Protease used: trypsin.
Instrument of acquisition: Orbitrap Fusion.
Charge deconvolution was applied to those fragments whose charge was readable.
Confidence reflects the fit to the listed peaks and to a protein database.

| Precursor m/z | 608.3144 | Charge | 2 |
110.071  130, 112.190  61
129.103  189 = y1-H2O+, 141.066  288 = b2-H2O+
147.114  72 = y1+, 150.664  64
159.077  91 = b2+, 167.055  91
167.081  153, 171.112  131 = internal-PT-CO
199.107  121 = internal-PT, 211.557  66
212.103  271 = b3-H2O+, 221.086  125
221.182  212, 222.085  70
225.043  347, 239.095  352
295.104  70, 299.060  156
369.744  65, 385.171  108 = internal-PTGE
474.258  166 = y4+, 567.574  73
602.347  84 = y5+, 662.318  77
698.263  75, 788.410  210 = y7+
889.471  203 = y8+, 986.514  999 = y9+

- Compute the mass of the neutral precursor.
  Using (m/z − 1.00728) × 2, the mass is 1214.614 Da.

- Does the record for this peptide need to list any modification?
  No.

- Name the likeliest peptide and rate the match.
  1. GTAPTGEKPTEK (very high, 99%)